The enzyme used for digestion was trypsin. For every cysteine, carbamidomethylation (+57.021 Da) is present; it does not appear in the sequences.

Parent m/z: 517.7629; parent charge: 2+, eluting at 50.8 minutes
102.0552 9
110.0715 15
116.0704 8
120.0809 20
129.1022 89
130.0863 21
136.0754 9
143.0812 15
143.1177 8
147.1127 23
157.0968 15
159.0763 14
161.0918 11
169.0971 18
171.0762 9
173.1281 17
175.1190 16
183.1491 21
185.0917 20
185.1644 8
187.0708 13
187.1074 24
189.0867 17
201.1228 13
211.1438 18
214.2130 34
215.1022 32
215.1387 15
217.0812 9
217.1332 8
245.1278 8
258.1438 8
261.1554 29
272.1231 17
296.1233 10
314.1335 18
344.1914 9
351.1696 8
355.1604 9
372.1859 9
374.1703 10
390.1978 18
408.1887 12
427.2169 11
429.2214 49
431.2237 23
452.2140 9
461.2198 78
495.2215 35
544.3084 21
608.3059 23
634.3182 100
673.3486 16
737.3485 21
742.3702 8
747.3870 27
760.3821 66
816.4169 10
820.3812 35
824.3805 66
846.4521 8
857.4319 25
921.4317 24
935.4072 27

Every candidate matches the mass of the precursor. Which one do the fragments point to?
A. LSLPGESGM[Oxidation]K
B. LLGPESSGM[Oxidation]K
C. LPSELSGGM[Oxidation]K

It is C, LPSELSGGM[Oxidation]K. Count of matched b and y ions: 5 for A, 4 for B and 11 for C.

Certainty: confident
Ions assigned: 102.0552: imm. E | 129.1022: y1-H2O | 130.0863: y1-NH3 | 147.1127: y1 | 183.1491: a2 | 211.1438: b2 | 258.1438: internal LSG | 296.1233: internal PSE-H2O | 314.1335: internal PSE | 344.1914: y4-CH4SO | 351.1696: y3 | 408.1887: y4 | 427.2169: b4 | 429.2214: y9-CH4SO 2+ | 431.2237: y5-CH4SO | 452.2140: y9-H2O 2+ | 461.2198: y9 2+ | 495.2215: y5 | 544.3084: y6-CH4SO | 608.3059: y6 | 673.3486: y7-CH4SO | 737.3485: y7 | 760.3821: y8-CH4SO | 824.3805: y8 | 857.4319: y9-CH4SO | 921.4317: y9